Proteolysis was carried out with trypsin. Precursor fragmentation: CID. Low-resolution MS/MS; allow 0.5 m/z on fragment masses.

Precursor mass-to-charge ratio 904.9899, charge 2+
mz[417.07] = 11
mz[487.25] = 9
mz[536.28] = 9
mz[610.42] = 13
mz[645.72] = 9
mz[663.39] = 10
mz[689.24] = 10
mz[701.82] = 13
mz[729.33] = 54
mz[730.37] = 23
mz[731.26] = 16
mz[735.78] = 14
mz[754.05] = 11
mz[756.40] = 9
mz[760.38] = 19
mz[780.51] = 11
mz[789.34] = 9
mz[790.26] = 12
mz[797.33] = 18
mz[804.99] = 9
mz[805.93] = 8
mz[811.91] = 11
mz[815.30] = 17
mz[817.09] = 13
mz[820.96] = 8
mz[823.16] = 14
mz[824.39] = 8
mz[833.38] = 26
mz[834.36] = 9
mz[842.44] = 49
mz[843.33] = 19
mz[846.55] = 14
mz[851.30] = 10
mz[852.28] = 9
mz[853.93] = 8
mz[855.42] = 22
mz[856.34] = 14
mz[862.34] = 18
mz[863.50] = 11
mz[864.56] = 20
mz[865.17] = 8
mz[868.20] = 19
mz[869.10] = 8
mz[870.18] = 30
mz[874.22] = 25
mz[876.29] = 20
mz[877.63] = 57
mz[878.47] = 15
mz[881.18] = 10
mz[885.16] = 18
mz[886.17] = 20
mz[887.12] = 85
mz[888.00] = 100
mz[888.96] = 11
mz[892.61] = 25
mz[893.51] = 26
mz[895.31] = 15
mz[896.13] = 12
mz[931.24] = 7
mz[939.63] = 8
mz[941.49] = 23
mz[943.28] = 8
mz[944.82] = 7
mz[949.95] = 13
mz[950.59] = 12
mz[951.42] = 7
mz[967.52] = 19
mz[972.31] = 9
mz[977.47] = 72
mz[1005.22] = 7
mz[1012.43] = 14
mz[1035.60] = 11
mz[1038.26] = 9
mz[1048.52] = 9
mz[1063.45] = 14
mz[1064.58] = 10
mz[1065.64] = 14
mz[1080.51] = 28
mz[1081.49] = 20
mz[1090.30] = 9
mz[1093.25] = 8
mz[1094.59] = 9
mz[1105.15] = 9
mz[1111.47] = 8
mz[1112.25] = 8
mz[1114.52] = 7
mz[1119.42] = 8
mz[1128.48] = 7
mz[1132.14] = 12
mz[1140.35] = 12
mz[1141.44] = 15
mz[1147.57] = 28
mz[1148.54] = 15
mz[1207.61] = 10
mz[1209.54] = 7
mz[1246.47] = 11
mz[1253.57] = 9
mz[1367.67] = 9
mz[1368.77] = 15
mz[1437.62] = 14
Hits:
1) DNVINLQAVLPDGDVVK (prob. 0.99)
PTMs: none
Molecular formula: C79H133N21O27
Monoisotopic mass: 1807.9680 Da
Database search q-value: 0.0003
Neutral mass: 1807.965 Da
Marked peaks:
729.33,y7
842.44,y8
941.49,y9
1012.43,y10
1253.57,y12
1367.67,y13
797.33,b7
967.52,b9
1080.51,b10
730.37,y7 13C
843.33,y8 13C
1081.49,b10 13C